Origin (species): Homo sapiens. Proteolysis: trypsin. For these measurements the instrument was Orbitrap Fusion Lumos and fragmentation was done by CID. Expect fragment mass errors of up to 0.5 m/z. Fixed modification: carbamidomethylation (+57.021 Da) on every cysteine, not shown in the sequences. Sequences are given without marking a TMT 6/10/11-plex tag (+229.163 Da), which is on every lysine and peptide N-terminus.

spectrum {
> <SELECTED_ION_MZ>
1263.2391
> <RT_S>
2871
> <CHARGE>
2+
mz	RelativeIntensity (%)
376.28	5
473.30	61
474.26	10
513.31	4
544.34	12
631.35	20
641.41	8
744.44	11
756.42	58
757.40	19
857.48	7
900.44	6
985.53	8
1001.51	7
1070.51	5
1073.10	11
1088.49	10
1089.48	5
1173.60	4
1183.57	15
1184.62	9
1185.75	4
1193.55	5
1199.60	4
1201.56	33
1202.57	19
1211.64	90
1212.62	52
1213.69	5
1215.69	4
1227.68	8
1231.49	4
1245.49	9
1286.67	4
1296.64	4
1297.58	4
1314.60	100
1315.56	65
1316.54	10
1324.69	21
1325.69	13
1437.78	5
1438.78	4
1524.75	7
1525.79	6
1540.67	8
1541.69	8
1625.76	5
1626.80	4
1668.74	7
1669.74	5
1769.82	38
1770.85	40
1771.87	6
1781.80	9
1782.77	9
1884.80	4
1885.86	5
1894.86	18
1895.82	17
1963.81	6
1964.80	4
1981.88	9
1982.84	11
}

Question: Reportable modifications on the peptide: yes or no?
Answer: No, none.

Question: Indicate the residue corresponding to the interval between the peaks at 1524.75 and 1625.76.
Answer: The residue mass of threonine (T) is 101.05, which matches the gap of 101.01.

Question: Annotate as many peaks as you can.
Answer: 376.28 (y1) | 473.30 (y2) | 474.26 (y2 M+1) | 513.31 (b3) | 544.34 (y3) | 631.35 (y4) | 641.41 (b4) | 744.44 (y5) | 756.42 (b5) | 757.40 (b5 M+1) | 857.48 (y6) | 900.44 (b7) | 985.53 (y7) | 1001.51 (b8) | 1070.51 (b9-H2O) | 1088.49 (b9) | 1089.48 (b9 M+1) | 1173.60 (a10) | 1183.57 (b10-H2O) | 1184.62 (b10-H2O M+1) | 1193.55 (y9-H2O) | 1201.56 (b10) | 1202.57 (b10 M+1) | 1211.64 (y9) | 1212.62 (y9 M+1) | 1286.67 (a11) | 1296.64 (b11-H2O) | 1297.58 (b11-NH3) | 1314.60 (b11) | 1315.56 (b11 M+1) | 1324.69 (y10) | 1325.69 (y10 M+1) | 1437.78 (y11) | 1438.78 (y11 M+1) | 1524.75 (y12) | 1525.79 (y12 M+1) | 1540.67 (b13) | 1541.69 (b13 M+1) | 1625.76 (y13) | 1626.80 (y13 M+1) | 1668.74 (b14) | 1669.74 (b14 M+1) | 1769.82 (y15) | 1770.85 (y15 M+1) | 1781.80 (b15) | 1782.77 (b15 M+1) | 1894.86 (b16) | 1895.82 (b16 M+1) | 1981.88 (b17) | 1982.84 (b17 M+1)

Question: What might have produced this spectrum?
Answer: LGLQDGSTSLLPEQLLSAPK
Certainty: 99%

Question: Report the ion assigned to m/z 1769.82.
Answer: m/z 1769.82 = y15; the last 15 residues (GSTSLLPEQLLSAPK), charge 1+.

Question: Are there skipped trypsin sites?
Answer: Zero.

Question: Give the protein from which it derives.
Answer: RAB6-interacting golgin (GORAB, Q5T7V8), residues 51 to 70.

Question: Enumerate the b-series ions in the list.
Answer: b3, b4, b5, b7, b8, b9, b10, b11, b13, b14, b15, b16 and b17.